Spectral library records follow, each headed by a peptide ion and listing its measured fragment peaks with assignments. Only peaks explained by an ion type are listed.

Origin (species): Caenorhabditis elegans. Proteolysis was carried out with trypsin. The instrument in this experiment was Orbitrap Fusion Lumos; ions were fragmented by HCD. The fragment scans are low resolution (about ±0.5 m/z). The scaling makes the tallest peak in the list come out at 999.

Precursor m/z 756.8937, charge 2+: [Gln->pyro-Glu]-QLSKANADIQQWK
315.21 / 82 = y2-H2O
316.17 / 99 = y2-NH3
333.20 / 494 = y2
422.36 / 87 = b4-H2O
440.24 / 115 = b4
443.24 / 190 = y3-H2O
461.29 / 212 = y3
483.38 / 98 = a5
493.28 / 331 = b5-H2O
511.39 / 473 = b5
571.44 / 74 = y4-H2O
572.29 / 134 = y4-NH3
589.46 / 185 = y4
601.52 / 229 = y10²⁺
608.30 / 91 = b6-NH3
625.29 / 206 = b6
644.92 / 308 = y11²⁺
679.31 / 78 = b7-NH3
696.33 / 133 = b7
702.46 / 383 = y5
748.24 / 999 = prec-H2O²⁺
793.26 / 57 = b8-H2O
794.36 / 105 = b8-NH3
811.52 / 480 = b8
817.36 / 300 = y6
888.58 / 381 = y7
924.52 / 186 = b9
1002.45 / 676 = y8
1003.47 / 64 = y8 M+1
1052.56 / 115 = b10
1073.54 / 659 = y9
1180.54 / 223 = b11
1366.57 / 56 = b12
ID confidence: 99%

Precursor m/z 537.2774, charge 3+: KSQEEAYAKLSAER
216.09 / 88 = b2
352.18 / 139 = y6²⁺
375.34 / 94 = y3
387.83 / 61 = y7²⁺
462.26 / 537 = y4
463.32 / 85 = y4 M+1
473.16 / 65 = b4
504.77 / 129 = y9²⁺
531.69 / 917 = prec-H2O³⁺
566.01 / 90 = b10-H2O²⁺
569.38 / 69 = y10²⁺
575.34 / 872 = y5
576.41 / 117 = y5 M+1
602.36 / 80 = b5
634.08 / 242 = y11²⁺
673.36 / 238 = b6
689.02 / 152 = y12-H2O²⁺
698.08 / 173 = y12²⁺
703.43 / 291 = y6
704.39 / 115 = y6 M+1
718.43 / 58 = b13²⁺
741.57 / 999 = y13²⁺
774.42 / 235 = y7
775.37 / 64 = y7 M+1
836.37 / 131 = b7
907.34 / 232 = b8
908.36 / 75 = b8 M+1
937.55 / 84 = y8
ID confidence: 99%

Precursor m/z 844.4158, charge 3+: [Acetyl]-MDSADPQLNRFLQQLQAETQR
289.09 / 70 = b2
348.13 / 22 = a3
358.14 / 83 = b3-H2O
376.20 / 40 = b3
404.23 / 24 = y3
429.22 / 80 = b4-H2O
430.07 / 23 = b4-H2O M+1
447.25 / 30 = b4
533.31 / 34 = y4
562.32 / 29 = b5
604.31 / 56 = y5
657.62 / 85 = y16³⁺
732.56 / 109 = y6
873.12 / 49 = y14²⁺
985.99 / 999 = y16²⁺
1043.45 / 239 = y17²⁺
1078.64 / 53 = y18²⁺
1101.62 / 28 = y9
1180.02 / 141 = y20²⁺
ID confidence: 99%